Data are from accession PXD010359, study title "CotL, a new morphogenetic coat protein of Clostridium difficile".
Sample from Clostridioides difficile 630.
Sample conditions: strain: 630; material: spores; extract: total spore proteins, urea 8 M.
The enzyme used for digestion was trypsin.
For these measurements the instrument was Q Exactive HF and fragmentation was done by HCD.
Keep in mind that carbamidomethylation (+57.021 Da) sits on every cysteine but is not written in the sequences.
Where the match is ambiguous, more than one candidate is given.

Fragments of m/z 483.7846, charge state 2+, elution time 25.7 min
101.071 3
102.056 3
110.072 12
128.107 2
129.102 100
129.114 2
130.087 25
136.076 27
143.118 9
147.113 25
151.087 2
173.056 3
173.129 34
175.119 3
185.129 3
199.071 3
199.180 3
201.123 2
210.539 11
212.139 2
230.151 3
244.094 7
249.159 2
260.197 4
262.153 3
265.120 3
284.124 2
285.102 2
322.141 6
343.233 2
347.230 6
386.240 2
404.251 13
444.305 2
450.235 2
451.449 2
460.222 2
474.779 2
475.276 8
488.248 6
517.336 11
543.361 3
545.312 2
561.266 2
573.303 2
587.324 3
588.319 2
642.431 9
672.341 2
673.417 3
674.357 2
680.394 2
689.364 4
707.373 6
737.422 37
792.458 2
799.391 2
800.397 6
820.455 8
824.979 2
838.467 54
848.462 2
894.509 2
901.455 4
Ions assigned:
129.102: y1-H2O
130.087: y1-NH3
136.076: imm. Y
147.113: y1
173.129: int SI-CO
201.123: int SI
212.139: b2-H2O
230.151: b2
260.197: y2
322.141: int TGY
347.230: y3
386.240: y4-H2O
404.251: y4
450.235: b4
474.779: precursor-H2O^2
475.276: precursor-NH3^2
517.336: y5
545.312: b5-H2O
680.394: y6
689.364: b7-H2O
707.373: b7
737.422: y7
792.458: a8
820.455: b8
838.467: y8
Top hit: KTGYLGSIK
Confidence: 99%
Next best: nothing close
Mods: none
Molecular formula: C44H75N11O13
Monoisotopic mass: 965.5546 Da
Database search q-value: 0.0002
Source protein: Glycosyl transferase, group 1 (CD630_27700, Q183K4)
Position in protein: 62-70
Organism: Clostridioides difficile
Neutral mass: 965.555 Da
Order taken from the database: none